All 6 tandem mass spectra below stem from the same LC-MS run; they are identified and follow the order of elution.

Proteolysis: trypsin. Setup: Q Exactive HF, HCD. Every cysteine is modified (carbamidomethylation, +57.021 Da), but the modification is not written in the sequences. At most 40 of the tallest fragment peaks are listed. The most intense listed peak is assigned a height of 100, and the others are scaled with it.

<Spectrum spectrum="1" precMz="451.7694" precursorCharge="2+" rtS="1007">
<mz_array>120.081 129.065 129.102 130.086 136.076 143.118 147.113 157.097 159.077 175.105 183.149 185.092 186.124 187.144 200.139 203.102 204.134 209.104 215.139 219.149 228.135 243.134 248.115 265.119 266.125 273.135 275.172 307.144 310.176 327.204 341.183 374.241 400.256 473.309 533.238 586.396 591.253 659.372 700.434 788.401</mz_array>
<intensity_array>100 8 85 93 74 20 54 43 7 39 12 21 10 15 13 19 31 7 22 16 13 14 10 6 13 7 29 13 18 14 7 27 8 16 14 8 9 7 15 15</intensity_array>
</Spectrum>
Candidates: {"TTNLVVAGK": "confident, 99%"}
Calculated mass: 901.5233 Da
Peak annotations:
- 147.11: y1
- 204.13: y2
- 275.17: y3
- 374.24: y4
- 473.31: y5
- 586.40: y6
- 700.43: y7
- 203.10: b2
- 129.10: y1-18
- 130.09: y1-17
- 186.12: y2-18
- 185.09: b2-18
- 175.11: a2
- 228.14: internal-VAG
- 327.20: internal-NLV

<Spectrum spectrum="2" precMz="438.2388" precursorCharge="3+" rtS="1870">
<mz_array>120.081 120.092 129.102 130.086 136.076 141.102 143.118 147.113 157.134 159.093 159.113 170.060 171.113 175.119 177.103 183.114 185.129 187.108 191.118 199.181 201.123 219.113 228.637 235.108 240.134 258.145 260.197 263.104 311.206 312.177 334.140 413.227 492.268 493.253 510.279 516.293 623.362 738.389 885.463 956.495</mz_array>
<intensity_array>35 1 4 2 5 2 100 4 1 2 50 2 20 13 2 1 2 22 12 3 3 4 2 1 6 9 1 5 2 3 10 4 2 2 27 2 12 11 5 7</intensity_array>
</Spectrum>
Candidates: {"GLSVAFDLPTHR": "confident, 99%"}
Calculated mass: 1311.6935 Da
Peak annotations:
- 175.12: y1
- 312.18: y2
- 413.23: y3
- 510.28: y4
- 623.36: y5
- 738.39: y6
- 885.46: y7
- 956.50: y8
- 171.11: b2
- 258.15: b3
- 492.27: y4-18
- 493.25: y4-17
- 240.13: b3-18
- 143.12: a2
- 159.11: internal-SV-28
- 183.11: internal-LS-18
- 187.11: internal-SV
- 191.12: internal-AF-28
- 201.12: internal-LS
- 219.11: internal-AF
- 235.11: internal-FD-28
- 263.10: internal-FD
- 334.14: internal-AFD
- 120.08: imm F

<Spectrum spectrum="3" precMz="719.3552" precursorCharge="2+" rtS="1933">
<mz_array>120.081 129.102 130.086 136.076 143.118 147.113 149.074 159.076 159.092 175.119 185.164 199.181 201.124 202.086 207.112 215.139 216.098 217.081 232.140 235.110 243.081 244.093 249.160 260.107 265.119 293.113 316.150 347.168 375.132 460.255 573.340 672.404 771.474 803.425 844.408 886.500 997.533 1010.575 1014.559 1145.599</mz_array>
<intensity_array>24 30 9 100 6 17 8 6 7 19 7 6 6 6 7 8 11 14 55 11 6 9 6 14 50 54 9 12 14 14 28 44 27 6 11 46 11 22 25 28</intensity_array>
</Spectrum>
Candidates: {"YEMQDVVIIDGR": "confident, 99%"}
Calculated mass: 1436.6970 Da
Peak annotations:
- 175.12: y1
- 232.14: y2
- 347.17: y3
- 460.26: y4
- 573.34: y5
- 672.40: y6
- 771.47: y7
- 886.50: y8
- 1014.56: y9
- 1145.60: y10
- 293.11: b2
- 997.53: y9-17
- 265.12: a2
- 216.10: internal-QD-28
- 244.09: internal-QD
- 260.11: internal-MQ
- 375.13: internal-MQD
- 136.08: imm Y

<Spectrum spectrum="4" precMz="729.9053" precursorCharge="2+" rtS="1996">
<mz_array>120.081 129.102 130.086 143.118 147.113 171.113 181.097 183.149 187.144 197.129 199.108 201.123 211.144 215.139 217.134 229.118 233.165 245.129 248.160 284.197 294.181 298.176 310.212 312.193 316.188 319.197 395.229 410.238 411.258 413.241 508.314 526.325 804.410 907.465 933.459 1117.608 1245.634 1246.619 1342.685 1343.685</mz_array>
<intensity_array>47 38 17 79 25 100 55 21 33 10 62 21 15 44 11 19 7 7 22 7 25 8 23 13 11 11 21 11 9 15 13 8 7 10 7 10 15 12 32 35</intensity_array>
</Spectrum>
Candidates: {"DILPIVEGSTVSTK": "fairly confident, 90%"}
Calculated mass: 1457.7977 Da
Peak annotations:
- 147.11: y1
- 248.16: y2
- 907.47: y9
- 1117.61: y11
- 229.12: b2
- 129.10: y1-18
- 130.09: y1-17
- 201.12: a2
Further peaks fit a co-eluting peptide: VAPTITLFPPSKEELNEATK, charge 3, m/z 729.06; its peaks: b2 171.11, y3 319.20, y7 804.41, y11 1245.63, y12 1342.69

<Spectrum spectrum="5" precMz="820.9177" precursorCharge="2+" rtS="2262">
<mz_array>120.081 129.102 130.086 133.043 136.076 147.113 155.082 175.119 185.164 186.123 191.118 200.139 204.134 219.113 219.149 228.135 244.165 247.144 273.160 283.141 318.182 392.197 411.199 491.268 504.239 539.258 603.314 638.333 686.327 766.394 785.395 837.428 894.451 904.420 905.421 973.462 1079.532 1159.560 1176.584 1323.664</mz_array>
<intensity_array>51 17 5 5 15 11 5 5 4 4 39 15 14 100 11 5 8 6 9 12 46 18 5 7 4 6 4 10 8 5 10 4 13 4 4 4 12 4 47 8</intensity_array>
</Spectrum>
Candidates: {"AFVFPGQGAQFVGMGK": "confident, 99%"}
Calculated mass: 1639.8181 Da
Peak annotations:
- 147.11: y1
- 204.13: y2
- 392.20: y4
- 491.27: y5
- 638.33: y6
- 766.39: y7
- 837.43: y8
- 894.45: y9
- 1079.53: y11
- 1176.58: y12
- 1323.66: y13
- 785.40: y15^2
- 219.11: b2
- 318.18: b3
- 129.10: y1-18
- 130.09: y1-17
- 186.12: y2-18
- 1159.56: y12-17
- 191.12: a2
- 155.08: internal-PG
- 219.15: internal-FV-28
- 247.14: internal-FV
- 283.14: internal-PGQ
- 411.20: internal-PGQGA
- 539.26: internal-PGQGAQ
- 120.08: imm F

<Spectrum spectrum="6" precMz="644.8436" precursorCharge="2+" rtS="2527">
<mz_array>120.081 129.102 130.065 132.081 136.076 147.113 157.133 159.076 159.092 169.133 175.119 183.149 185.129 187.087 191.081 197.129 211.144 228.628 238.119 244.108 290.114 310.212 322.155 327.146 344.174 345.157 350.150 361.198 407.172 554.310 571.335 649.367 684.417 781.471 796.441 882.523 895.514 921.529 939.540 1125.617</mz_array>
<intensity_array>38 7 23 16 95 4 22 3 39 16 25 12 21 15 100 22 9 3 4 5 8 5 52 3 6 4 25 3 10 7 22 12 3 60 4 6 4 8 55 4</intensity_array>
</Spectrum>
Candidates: {"YWGTPLPIWR": "confident, 99%"}
Calculated mass: 1287.6764 Da
Peak annotations:
- 175.12: y1
- 361.20: y2
- 571.34: y4
- 684.42: y5
- 781.47: y6
- 882.52: y7
- 939.54: y8
- 1125.62: y9
- 350.15: b2
- 407.17: b3
- 344.17: y2-17
- 554.31: y4-17
- 921.53: y8-18
- 322.16: a2
- 159.08: internal-GT
- 183.15: internal-PL-28
- 211.14: internal-PL
- 244.11: internal-WG
- 327.15: internal-WGT-18
- 345.16: internal-WGT
- 136.08: imm Y
- 159.09: imm W